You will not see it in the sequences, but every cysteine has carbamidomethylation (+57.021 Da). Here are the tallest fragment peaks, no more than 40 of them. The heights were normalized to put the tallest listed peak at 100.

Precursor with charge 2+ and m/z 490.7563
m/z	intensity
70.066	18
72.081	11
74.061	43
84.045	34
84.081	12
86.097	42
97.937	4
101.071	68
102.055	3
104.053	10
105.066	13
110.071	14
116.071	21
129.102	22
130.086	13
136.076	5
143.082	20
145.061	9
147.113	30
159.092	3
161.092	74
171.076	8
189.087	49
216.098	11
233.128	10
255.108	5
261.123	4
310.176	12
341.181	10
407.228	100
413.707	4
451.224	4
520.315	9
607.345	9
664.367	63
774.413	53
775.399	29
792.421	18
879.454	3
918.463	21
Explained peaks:
147.113 → y1
310.176 → y2
407.228 → y3
520.315 → y4
607.345 → y5
664.367 → y6
792.421 → y7
879.454 → y8
189.087 → b2
129.102 → y1-H2O
130.086 → y1-NH3
774.413 → y7-H2O
775.399 → y7-NH3
171.076 → b2-H2O
74.061 → a1
161.092 → a2
145.061 → int(GS)
216.098 → int(SQ)
233.128 → int(PY-CO)
261.123 → int(PY)
70.066 → immonium P
84.045 → immonium Q-NH3
84.081 → immonium K-NH3
86.097 → immonium L/I
101.071 → immonium Q
136.076 → immonium Y
First choice: TSQGSLPYK
Match confidence: confident
Mods: none; Intensity explained: 84%; Precursor neutral mass: 979.498 Da; Stretches of unproven order: none

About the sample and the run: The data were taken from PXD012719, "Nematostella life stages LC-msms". This one is from Nematostella vectensis. Enzyme: trypsin. Data were collected on Q Exactive. Fragment m/z values are singly charged equivalents where a charge could be assigned, and as recorded otherwise.